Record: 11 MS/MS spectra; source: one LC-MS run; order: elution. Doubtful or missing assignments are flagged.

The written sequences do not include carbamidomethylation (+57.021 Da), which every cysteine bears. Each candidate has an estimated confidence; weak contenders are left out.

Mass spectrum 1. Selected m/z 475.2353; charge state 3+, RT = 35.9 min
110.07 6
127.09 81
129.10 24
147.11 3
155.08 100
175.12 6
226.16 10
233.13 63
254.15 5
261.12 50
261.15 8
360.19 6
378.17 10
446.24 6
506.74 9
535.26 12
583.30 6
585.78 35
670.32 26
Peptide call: GPVTGN[+0.9840]NISHANNK [50%]; GPVTGNN[+0.9840]ISHANNK [45%]
The peaks do not settle the modification site.
From protein: Large ribosomal subunit protein bL28 (rpmB, Q88C99)
Location: 11-24
Peak identities for the first candidate: 147.11 y1; 261.15 y2; 446.24 y4; 583.30 y5; 670.32 y6; 506.74 y9++; 535.26 y10++; 585.78 y11++; 155.08 b2; 254.15 b3; 129.10 y1-H2O; 127.09 a2; 226.16 a3; 110.07 imm(H)

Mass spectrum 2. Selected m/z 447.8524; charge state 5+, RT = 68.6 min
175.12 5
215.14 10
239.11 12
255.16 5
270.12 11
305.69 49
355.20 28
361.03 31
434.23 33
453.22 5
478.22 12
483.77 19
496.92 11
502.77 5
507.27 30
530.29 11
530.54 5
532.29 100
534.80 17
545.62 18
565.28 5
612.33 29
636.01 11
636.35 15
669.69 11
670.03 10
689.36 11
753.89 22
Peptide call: VKTASLKEGEKPVFYRPER as its M+1 isotope [99%]
Theoretical neutral mass: 2233.2219 Da
Intensity explained: 57%
From protein: Bifunctional chorismate mutase/prephenate dehydratase (pheA, Q88M06)
Location: 40-58
Peak identities: 175.12 y1; 434.23 y6++; 483.77 y7++; 532.29 y8++; 355.20 y8+++; 689.36 y11++; 753.89 y12++; 545.62 y13+++; 612.33 y15+++; 636.01 y16+++; 669.69 y17+++; 636.35 y16+++ iso1

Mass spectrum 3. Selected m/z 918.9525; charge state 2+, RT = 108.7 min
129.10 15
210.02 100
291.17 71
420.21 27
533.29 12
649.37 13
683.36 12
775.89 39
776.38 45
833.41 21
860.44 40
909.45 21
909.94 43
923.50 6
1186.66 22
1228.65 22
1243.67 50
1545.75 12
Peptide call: GLDCFGPTKGAAQLEGSK as its M+1 isotope [90%]
Theoretical neutral mass: 1834.8883 Da
Intensity explained: 73%
From protein: Phosphoribosylamine--glycine ligase (purD, Q88DK2)
Location: 87-104
Peak identities: 291.17 y3; 420.21 y4; 533.29 y5; 860.44 y9; 1186.66 y12; 1243.67 y13; 775.89 y15++; 833.41 y16++; 1545.75 b15; 129.10 y1-H2O; 909.45 precursor-H2O++; 909.94 precursor-NH3++; 776.38 y15++ iso1

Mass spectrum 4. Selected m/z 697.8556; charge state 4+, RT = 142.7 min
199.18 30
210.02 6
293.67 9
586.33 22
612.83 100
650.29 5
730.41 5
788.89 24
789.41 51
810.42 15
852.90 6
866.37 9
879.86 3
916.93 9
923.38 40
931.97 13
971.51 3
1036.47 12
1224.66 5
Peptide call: LVHDLSEKVVSASNASIIGSEEQSMR as its M+2 isotope [60%]
Peak identities: 650.29 y5; 866.37 y7; 923.38 y8; 1036.47 y9; 810.42 b16-H2O++

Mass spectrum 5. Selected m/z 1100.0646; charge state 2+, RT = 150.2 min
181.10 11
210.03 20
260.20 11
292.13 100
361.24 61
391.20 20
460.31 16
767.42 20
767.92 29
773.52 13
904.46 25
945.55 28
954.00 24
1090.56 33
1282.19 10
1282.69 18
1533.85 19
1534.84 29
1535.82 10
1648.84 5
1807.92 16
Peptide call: YQVTGN[+0.9840]GGSMQKGDSLLVTLK as its M+2 isotope [90%]
Theoretical neutral mass: 2196.1096 Da
Intensity explained: 74%
From protein: Uncharacterized protein (PP_1648, Q88MC5)
Location: 28-48
Peak identities: 260.20 y2; 361.24 y3; 460.31 y4; 773.52 y7; 945.55 y9; 1533.85 y15; 767.42 y15++; 1648.84 y16; 292.13 b2; 391.20 b3; 1090.56 precursor-NH3++; 767.92 y15++ iso1; 1534.84 y15 iso1

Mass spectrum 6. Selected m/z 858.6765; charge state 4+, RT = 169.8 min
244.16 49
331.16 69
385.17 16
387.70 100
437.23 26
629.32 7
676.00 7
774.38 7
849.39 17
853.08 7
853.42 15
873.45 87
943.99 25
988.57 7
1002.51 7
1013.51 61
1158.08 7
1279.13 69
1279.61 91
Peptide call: HGLSHELVPTADFPALYFDKGCVDAVRESAK as its M+2 isotope [60%]
Peak identities: 1013.51 y18++; 676.00 y18+++; 1279.13 y23++; 853.08 y23+++; 331.16 b6++; 774.38 b7; 387.70 b7++; 873.45 b8; 437.23 b8++; 629.32 b12++; 385.17 int PTAD; 853.42 y23+++ iso1

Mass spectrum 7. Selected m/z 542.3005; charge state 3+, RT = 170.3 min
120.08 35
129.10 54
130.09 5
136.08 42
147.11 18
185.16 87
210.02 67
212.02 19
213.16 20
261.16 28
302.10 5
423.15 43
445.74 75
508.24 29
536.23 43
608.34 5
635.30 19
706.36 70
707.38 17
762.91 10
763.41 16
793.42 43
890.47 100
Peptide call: VLGEDFQKVFSINK as its M+1 isotope [85%]
Theoretical neutral mass: 1622.8668 Da
Intensity explained: 40%
From protein: Mannose/glucose ABC transporter, glucose-binding periplasmic protein (gtsA, Q88P38)
Location: 329-342
Peak identities: 147.11 y1; 261.16 y2; 608.34 y5; 706.36 y12++; 762.91 y13++; 213.16 b2; 129.10 y1-H2O; 130.09 y1-NH3; 185.16 a2; 302.10 int GED; 120.08 imm(F)

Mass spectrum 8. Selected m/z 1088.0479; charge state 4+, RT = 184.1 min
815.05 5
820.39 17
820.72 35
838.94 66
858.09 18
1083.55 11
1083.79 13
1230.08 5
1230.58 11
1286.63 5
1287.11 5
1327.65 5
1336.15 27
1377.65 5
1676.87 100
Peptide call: ETLEYHHDKHHNTYVVNLNNLVPGTEFEGKTLEEIVK as its M+2 isotope [55%]
Peak identities: 1676.87 y15; 838.94 y15++; 1230.08 b20++; 820.39 b20+++; 1286.63 b21++; 858.09 b21+++; 1336.15 b22++; 1327.65 b22-NH3++; 1230.58 b20++ iso1

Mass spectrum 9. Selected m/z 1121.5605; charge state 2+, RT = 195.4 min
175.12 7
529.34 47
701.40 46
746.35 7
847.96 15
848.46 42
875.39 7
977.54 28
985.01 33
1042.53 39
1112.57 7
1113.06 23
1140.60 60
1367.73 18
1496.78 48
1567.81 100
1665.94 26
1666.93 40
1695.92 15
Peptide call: SAN[+0.9840]CLKAENIYYIGDLIQR [98%]
Theoretical neutral mass: 2241.1100 Da
Intensity explained: 87%
From protein: DNA-directed RNA polymerase subunit alpha (rpoA, Q88QL1)
Location: 265-283
Peak identities: 175.12 y1; 529.34 y4; 701.40 y6; 977.54 y8; 1140.60 y9; 1367.73 y11; 1496.78 y12; 1567.81 y13; 1695.92 y14; 848.46 y14++; 985.01 y16++; 1042.53 y17++; 746.35 b7; 875.39 b8; 1112.57 precursor-H2O++; 1113.06 precursor-NH3++

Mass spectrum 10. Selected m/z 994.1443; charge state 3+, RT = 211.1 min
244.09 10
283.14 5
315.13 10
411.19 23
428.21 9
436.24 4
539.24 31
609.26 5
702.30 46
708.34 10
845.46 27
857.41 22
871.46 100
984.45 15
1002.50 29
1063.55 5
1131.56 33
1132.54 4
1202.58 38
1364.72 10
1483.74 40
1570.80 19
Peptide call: QLADQFPNAYYVSPAIAEMPAQSDVVR [90%]
Theoretical neutral mass: 2979.4437 Da
Intensity explained: 74%
Peak identities: 871.46 y8; 436.24 y8++; 1002.50 y9; 1131.56 y10; 1202.58 y11; 1483.74 y14; 1570.80 y15; 428.21 b4; 411.19 b4-NH3; 539.24 b5-NH3; 244.09 int DQ; 283.14 int PNA; 315.13 int ADQ; 609.26 int PNAYY; 708.34 int PNAYYV

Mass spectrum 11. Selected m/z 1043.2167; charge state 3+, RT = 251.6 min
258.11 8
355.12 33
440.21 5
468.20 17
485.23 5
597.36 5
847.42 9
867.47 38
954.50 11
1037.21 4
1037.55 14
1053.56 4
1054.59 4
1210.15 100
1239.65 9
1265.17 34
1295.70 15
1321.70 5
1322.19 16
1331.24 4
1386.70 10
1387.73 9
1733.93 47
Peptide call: QENLLGSYDLFLPVGDTTKLFGGGSLGVTK as its M+1 isotope [60%]
Peak identities: 1733.93 y18; 867.47 y18++; 1265.17 y25++; 1321.70 y26++; 258.11 b2; 485.23 b4; 355.12 b3-NH3; 468.20 b4-NH3; 1037.21 precursor-NH3+++; 1037.55 precursor-NH3+++ iso1

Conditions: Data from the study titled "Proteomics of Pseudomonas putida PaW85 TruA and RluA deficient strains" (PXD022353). The sample was sourced from Pseudomonas putida KT2440. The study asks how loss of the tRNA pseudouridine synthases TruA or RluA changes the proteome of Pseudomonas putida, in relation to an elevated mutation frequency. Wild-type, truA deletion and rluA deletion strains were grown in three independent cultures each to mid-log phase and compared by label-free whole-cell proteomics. Recorded for this sample: strain: PaW85 (KT2440 isogenic); material: whole cells; genotype: rluA deletion; medium: M9 glucose + casamino acids; time: mid-log phase. Cleavage enzyme: trypsin. Recorded on LTQ Orbitrap XL.